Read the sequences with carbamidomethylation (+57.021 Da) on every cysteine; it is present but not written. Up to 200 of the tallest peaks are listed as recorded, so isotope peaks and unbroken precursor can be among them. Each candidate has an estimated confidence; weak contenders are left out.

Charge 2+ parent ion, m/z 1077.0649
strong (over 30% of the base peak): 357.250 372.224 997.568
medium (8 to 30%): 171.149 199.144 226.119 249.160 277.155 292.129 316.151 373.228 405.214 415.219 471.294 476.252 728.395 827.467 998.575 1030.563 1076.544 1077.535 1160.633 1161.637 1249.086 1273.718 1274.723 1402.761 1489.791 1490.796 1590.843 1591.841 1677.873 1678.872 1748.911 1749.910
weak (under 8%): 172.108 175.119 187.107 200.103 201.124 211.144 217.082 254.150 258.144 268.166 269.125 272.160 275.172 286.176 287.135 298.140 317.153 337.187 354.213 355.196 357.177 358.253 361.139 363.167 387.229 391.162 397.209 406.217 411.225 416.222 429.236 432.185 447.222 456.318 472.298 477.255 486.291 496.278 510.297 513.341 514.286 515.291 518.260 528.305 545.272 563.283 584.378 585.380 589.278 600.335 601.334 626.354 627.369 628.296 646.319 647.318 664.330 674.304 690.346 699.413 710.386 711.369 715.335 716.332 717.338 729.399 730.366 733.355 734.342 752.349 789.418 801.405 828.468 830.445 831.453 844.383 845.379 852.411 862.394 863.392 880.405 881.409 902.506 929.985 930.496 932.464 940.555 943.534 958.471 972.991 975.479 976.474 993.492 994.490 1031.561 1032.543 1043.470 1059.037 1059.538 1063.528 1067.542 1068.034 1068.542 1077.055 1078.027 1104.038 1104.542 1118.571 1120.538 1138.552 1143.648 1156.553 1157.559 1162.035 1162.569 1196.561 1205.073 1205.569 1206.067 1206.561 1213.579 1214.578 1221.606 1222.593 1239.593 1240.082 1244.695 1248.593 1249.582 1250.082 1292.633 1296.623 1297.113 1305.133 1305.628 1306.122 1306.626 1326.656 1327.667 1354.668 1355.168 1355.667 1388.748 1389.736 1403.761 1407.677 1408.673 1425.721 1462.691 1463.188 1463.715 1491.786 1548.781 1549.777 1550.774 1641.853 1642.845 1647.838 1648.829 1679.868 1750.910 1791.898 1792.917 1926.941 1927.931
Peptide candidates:
1. IYQASTSELYGLVQEVPQK - very high
PTMs: none | Formula: C97H153N23O32 | Explained intensity: 56% | Bonds covered: 16 of 18 | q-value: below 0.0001 | Neutral mass: 2152.115 Da
Identified fragments: int QA-28 172.108, int QA 200.103, int SE 217.082, int PQ 226.119, a2 249.160, y2-17 258.144, int QAS-18 269.125, y2 275.172, b2 277.155, int QAS 287.135, int YQ 292.129, y3-18 354.213, y3-17 355.196, int VQE 357.177, int YQA 363.167, y3 372.224, y3+i 373.228, b3 405.214, b3+i 406.217, y4 471.294, y4+i 472.298, b4 476.252, b4+i 477.255, b5-18 545.272, b5 563.283, y5 600.335, y5+i 601.334, b6-18 646.319, b6-18+i 647.318, b6 664.330, y6-18 710.386, y6-17 711.369, y6 728.395, y6+i 729.399, b7-18 733.355, b7-17 734.342, y7 827.467, y7+i 828.468, a8 852.411, b8-18 862.394, b8-18+i 863.392, b8 880.405, b8+i 881.409, y17-18(2+) 929.985, y8 940.555, b9-18 975.479, b9-18+i 976.474, b9 993.492, b9+i 994.490, y9 997.568, y9+i 998.575, parent(2+) 1077.055, b10-18 1138.552, b10 1156.553, b10+i 1157.559, y10 1160.633, y10+i 1161.637, b11 1213.579, b11+i 1214.578, y11 1273.718, y11+i 1274.723, b12 1326.656, b12+i 1327.667, y12 1402.761, y12+i 1403.761, b13 1425.721, y13 1489.791, y13+i 1490.796, y14 1590.843, y14+i 1591.841, y15 1677.873, y15+i 1678.872, y15+2i 1679.868, y16 1748.911, y16+i 1749.910, y16+2i 1750.910

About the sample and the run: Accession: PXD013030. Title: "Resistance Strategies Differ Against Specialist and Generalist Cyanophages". Conditions of this sample: organism: Synechococcus; treatment: cyanophage infection. Protease for the digest: trypsin. Spectra were recorded on Q Exactive using HCD fragmentation.